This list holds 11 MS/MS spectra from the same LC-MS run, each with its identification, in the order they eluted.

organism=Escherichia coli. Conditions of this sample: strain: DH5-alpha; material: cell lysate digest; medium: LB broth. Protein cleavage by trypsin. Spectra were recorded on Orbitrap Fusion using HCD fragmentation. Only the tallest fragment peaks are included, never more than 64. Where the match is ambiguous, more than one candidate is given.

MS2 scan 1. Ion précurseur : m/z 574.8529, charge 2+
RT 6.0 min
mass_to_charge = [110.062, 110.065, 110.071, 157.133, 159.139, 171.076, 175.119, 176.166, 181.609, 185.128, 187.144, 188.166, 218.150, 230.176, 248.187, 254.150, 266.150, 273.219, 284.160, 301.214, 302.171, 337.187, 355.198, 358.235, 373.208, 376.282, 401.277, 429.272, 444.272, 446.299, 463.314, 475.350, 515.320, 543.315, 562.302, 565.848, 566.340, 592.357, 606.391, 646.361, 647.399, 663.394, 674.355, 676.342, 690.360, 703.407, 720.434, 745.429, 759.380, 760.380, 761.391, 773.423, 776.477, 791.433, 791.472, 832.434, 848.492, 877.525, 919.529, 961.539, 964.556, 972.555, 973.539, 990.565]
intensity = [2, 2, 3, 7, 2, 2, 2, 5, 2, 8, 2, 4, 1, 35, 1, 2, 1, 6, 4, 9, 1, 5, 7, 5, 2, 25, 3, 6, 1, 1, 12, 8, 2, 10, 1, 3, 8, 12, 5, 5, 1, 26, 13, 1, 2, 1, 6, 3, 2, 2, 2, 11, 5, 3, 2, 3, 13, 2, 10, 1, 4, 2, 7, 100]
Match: [+229.1629]-AGANMVK[+229.1629], firm, 99%
Explained peaks: 376.282 -> y1; 674.355 -> b5; 848.492 -> y6; 773.423 -> b6; 543.315 -> b4; 301.214 -> b1; 566.340 -> precursor-NH3^2; 475.350 -> y2; 273.219 -> a1; 429.272 -> b3; 720.434 -> y4; 646.361 -> a5; 358.235 -> b2; 606.391 -> y3; 745.429 -> a6; 401.277 -> a3; 565.848 -> precursor-H2O^2; 791.472 -> y5; 515.320 -> a4; 703.407 -> y4-NH3

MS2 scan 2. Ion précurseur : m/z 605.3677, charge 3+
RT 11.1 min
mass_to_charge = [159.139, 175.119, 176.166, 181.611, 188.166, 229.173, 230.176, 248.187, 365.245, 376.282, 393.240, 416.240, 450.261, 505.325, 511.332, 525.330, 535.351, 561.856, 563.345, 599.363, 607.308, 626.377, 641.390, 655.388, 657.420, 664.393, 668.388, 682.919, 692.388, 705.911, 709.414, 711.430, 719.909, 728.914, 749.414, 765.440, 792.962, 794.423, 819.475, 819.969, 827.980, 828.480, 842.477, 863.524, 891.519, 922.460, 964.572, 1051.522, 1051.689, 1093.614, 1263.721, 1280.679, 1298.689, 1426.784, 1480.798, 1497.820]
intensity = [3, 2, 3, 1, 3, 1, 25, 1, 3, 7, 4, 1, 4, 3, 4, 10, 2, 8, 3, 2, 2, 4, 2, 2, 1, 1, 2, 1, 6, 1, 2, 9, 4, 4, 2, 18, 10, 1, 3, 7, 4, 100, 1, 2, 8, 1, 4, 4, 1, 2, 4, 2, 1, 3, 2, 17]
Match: [+229.1629]-YGIEK[+229.1629]PYEK[+229.1629], firm, 99%
Explained peaks: 765.440 -> y4; 525.330 -> b5^2; 711.430 -> y8^2; 561.856 -> y5^2; 376.282 -> y1; 692.388 -> b4; 393.240 -> b1; 719.909 -> b8^2; 450.261 -> b2; 626.377 -> y6^2; 563.345 -> b3; 505.325 -> y2; 365.245 -> a1; 668.388 -> y3; 535.351 -> a3; 655.388 -> b7^2; 599.363 -> precursor-H2O^3; 682.919 -> y7^2; 664.393 -> a4; 657.420 -> int GIEK[+229.1629]

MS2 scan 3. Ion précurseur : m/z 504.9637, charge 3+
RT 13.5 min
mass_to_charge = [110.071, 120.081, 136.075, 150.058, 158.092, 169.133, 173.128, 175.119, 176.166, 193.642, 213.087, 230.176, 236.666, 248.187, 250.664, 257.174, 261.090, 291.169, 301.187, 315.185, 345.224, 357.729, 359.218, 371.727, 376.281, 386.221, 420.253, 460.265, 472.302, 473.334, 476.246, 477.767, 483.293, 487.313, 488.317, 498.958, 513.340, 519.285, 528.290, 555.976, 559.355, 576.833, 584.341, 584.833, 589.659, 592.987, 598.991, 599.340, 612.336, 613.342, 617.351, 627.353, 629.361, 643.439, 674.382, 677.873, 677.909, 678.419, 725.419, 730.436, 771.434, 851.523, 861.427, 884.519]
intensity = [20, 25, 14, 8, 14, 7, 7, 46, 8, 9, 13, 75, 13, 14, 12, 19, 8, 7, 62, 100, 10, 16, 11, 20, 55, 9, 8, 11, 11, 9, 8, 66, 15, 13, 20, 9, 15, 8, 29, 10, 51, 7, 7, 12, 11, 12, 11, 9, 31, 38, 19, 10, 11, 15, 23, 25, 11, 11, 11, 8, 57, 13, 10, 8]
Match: [+229.1629]-RNELPDTLGLR, firm, 99%
Explained peaks: 315.185 -> b3^2; 477.767 -> b6^2; 771.434 -> y7; 559.355 -> y5; 175.119 -> y1; 613.342 -> b9^2; 612.336 -> b3-NH3; 528.290 -> b7^2; 674.382 -> y6; 371.727 -> b4^2; 483.293 -> b2-NH3; 158.092 -> y1-NH3; 213.087 -> int PD; 250.664 -> b2^2; 584.833 -> b8^2; 725.419 -> b4-NH3; 629.361 -> b3; 345.224 -> y3; 498.958 -> precursor-H2O^3; 386.221 -> y7^2; 193.642 -> b1^2; 884.519 -> y8; 420.253 -> b5^2; 519.285 -> b7-H2O^2

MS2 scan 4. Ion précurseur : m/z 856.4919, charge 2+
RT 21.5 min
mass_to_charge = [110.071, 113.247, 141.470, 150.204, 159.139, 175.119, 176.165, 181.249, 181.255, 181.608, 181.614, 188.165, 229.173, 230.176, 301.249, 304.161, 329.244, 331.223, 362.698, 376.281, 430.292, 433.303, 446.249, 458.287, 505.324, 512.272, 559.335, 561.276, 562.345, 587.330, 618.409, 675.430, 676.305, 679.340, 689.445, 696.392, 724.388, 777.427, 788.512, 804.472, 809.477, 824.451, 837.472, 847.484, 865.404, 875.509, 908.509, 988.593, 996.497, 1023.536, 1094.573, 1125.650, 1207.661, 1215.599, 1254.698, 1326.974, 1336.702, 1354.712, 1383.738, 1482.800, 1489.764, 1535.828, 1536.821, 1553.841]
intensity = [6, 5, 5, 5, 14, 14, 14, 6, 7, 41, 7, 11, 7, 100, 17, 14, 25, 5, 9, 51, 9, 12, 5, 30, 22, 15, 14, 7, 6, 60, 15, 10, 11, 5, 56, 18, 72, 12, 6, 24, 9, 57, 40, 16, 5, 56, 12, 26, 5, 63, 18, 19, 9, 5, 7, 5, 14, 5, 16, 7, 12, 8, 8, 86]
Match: [+229.1629]-VEEHIADALEK[+229.1629], firm, 99%
Explained peaks: 724.388 -> b4; 1023.536 -> b7; 587.330 -> b3; 875.509 -> y6; 689.445 -> y4; 376.281 -> y1; 837.472 -> b5; 458.287 -> b2; 988.593 -> y7; 329.244 -> b1; 804.472 -> y5; 505.324 -> y2; 1125.650 -> y8; 1094.573 -> b8; 696.392 -> a4; 301.249 -> a1; 1383.738 -> y10; 847.484 -> precursor-H2O^2; 512.272 -> b7^2; 618.409 -> y3; 1336.702 -> b10; 559.335 -> a3; 908.509 -> b6; 809.477 -> a5; 1207.661 -> b9; 430.292 -> a2; 1254.698 -> y9; 110.071 -> immonium H

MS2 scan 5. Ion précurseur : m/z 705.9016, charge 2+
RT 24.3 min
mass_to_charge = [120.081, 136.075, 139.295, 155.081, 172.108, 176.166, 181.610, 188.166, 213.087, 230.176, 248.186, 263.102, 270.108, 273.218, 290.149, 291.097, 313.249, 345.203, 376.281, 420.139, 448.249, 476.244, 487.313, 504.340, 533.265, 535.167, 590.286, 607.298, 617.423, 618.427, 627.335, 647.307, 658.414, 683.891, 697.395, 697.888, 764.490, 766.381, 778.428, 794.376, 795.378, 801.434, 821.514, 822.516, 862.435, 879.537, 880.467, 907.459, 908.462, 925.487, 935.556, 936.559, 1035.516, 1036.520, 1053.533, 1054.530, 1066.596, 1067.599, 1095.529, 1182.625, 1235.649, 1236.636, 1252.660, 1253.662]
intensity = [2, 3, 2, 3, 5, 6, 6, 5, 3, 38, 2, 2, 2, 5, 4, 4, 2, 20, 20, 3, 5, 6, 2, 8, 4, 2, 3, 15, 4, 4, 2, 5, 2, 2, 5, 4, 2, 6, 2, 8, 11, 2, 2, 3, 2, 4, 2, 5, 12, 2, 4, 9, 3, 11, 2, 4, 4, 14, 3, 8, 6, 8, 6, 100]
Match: [+229.1629]-DMGGGFLQK[+229.1629], firm, 99%
Explained peaks: 376.281 -> y1; 345.203 -> b1; 794.376 -> b6; 504.340 -> y2; 476.244 -> b2; 766.381 -> a6; 647.307 -> b5; 697.395 -> precursor-NH3^2; 907.459 -> b7; 448.249 -> a2; 935.556 -> y7; 617.423 -> y3; 1066.596 -> y8; 533.265 -> b3; 1035.516 -> b8; 590.286 -> b4; 487.313 -> y2-NH3; 764.490 -> y4; 821.514 -> y5; 120.081 -> immonium F

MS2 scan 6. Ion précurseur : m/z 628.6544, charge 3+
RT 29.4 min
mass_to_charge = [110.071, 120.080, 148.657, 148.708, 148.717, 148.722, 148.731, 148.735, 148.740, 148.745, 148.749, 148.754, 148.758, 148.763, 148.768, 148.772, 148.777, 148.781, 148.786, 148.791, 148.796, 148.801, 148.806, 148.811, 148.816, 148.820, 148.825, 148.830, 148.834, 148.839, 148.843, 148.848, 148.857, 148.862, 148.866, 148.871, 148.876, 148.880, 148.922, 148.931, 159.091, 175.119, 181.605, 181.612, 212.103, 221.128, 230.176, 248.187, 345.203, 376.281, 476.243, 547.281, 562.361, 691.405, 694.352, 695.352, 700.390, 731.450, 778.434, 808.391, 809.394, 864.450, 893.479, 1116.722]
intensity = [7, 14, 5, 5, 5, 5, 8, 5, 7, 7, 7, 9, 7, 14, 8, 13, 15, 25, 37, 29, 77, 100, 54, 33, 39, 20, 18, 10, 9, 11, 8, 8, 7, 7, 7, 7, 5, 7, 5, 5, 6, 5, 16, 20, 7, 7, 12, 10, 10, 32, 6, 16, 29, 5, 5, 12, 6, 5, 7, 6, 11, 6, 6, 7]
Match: [+229.1629]-DMAFNSPNSEWK[+229.1629], good, 90%
Explained peaks: 376.281 -> y1; 562.361 -> y2; 547.281 -> b3; 120.080 -> immonium F; 345.203 -> b1; 778.434 -> y4; 476.243 -> b2; 808.391 -> b5; 159.091 -> immonium W; 691.405 -> y3; 694.352 -> b4

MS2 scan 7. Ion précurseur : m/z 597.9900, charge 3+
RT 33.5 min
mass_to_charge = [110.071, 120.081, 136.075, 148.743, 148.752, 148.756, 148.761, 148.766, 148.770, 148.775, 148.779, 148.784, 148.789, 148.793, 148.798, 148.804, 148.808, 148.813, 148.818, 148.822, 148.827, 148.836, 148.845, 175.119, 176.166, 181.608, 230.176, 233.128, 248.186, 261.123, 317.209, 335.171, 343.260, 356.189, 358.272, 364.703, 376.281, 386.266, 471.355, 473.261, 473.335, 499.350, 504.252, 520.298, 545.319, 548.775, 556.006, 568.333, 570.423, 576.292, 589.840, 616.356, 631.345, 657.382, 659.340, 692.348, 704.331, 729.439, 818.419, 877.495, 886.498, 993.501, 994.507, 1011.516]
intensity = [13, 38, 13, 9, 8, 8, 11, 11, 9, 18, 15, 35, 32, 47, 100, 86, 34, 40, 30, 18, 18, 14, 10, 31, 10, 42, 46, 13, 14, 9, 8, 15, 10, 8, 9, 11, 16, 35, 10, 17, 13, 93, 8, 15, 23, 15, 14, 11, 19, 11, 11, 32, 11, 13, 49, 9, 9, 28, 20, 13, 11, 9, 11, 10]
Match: [+229.1629]-SIDALPYVEAGSNAR, good, 90%
Explained peaks: 616.356 -> b4; 175.119 -> y1; 729.439 -> b5; 545.319 -> b3; 136.075 -> immonium Y; 704.331 -> y7; 504.252 -> y5

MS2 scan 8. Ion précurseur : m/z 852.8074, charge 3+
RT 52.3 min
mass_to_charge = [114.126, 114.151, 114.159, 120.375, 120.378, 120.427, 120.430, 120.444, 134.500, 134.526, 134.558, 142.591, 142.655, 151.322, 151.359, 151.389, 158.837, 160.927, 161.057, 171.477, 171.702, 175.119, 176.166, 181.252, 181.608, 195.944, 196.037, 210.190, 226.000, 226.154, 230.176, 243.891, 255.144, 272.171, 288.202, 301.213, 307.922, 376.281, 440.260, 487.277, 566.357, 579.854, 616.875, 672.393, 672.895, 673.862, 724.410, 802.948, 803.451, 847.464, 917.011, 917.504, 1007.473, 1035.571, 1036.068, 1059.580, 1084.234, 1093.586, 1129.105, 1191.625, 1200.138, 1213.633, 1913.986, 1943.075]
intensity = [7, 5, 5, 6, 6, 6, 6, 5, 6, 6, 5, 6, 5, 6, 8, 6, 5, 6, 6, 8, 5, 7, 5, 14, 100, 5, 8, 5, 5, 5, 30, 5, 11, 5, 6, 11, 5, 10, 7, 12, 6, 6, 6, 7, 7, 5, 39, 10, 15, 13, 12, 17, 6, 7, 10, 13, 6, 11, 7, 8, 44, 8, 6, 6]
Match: [+229.1629]-AADNK[+229.1629]SLGQFNLDGINPAPR, good, 90%
Explained peaks: 724.410 -> y7; 917.504 -> b13^2 13C; 803.451 -> b11^2 13C; 917.011 -> b13^2; 487.277 -> b3; 301.213 -> b1; 255.144 -> y2-NH3; 1036.068 -> y17^2 13C; 802.948 -> b11^2; 1191.625 -> b19^2; 1213.633 -> y11; 175.119 -> y1; 672.895 -> b9^2 13C; 672.393 -> b9^2; 1035.571 -> y17^2; 440.260 -> y4; 579.854 -> b7^2; 272.171 -> y2

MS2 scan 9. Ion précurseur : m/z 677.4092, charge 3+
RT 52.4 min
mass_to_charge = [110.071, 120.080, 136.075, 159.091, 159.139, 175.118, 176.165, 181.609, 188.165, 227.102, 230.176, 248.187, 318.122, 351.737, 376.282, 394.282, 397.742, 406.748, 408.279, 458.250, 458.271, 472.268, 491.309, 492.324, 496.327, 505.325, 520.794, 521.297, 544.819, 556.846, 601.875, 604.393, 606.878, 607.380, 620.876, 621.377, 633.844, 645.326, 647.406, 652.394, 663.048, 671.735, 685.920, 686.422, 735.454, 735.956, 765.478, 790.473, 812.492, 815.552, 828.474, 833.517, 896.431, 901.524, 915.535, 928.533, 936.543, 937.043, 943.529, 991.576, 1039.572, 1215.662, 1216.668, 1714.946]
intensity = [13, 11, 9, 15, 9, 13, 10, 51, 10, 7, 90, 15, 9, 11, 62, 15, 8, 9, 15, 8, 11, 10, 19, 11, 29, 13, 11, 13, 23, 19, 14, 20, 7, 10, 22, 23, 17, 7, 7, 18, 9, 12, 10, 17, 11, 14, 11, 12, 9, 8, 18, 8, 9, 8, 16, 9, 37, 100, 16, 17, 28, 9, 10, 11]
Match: [+229.1629]-DK[+229.1629]IPAEQWLDK[+229.1629], firm, 99%
Explained peaks: 376.282 -> y1; 621.377 -> b7^2 13C; 620.876 -> b7^2; 604.393 -> y3; 556.846 -> b6^2; 491.309 -> y2; 408.279 -> b3^2; 159.091 -> immonium W; 671.735 -> precursor-NH3^3; 790.473 -> y4; 492.324 -> b5^2; 351.737 -> b2^2; 1216.668 -> y8 13C; 1215.662 -> y8; 815.552 -> b3

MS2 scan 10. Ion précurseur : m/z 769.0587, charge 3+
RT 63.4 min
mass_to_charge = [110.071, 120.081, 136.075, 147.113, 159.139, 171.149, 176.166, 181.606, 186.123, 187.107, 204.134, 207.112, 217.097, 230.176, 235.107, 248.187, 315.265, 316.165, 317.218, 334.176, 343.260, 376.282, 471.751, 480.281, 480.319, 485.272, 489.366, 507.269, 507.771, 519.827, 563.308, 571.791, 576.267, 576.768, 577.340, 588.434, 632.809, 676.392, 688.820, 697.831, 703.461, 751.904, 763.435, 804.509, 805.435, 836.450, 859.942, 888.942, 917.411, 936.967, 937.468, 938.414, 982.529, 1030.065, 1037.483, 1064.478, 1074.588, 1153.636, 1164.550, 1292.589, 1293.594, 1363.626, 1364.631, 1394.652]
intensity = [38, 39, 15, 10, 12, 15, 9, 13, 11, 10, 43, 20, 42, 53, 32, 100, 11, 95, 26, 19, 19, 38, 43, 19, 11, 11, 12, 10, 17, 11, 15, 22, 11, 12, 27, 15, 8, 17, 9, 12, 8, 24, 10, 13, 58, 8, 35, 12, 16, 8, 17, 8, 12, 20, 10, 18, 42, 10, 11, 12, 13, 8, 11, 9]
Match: [+229.1629]-DAFLEHAEVFGNYYGTSR, good, 90%
Explained peaks: 805.435 -> b5; 471.751 -> b6^2; 120.081 -> immonium F; 110.071 -> immonium H; 571.791 -> b8^2; 1064.478 -> y9; 676.392 -> b4; 917.411 -> y8; 136.075 -> immonium Y; 563.308 -> b3; 1293.594 -> y11 13C; 1292.589 -> y11; 1364.631 -> y12 13C; 507.269 -> b7^2; 1363.626 -> y12

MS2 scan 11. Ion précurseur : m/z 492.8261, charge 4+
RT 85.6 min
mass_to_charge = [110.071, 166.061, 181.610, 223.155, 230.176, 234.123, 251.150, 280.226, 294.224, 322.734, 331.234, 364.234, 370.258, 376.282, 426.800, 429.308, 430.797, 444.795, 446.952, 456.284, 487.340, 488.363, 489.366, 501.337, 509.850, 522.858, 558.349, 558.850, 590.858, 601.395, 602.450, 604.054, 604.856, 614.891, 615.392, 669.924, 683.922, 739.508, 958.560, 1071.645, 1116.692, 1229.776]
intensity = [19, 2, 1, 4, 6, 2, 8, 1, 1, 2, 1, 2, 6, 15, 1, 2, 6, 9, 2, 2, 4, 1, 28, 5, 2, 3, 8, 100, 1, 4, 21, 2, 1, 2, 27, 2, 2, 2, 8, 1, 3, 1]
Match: [+229.1629]-K[+229.1629]GPFIDLHLLK[+229.1629], firm, 99%
Explained peaks: 558.850 -> b6^2; 489.366 -> y2; 615.392 -> b7^2; 602.450 -> y3; 110.071 -> immonium H; 376.282 -> y1; 444.795 -> b4^2; 370.258 -> y4^2; 501.337 -> b5^2; 1116.692 -> b6; 456.284 -> b8^3; 683.922 -> b8^2; 322.734 -> b2^2; 739.508 -> y4; 426.800 -> y5^2; 1229.776 -> b7; 294.224 -> b1^2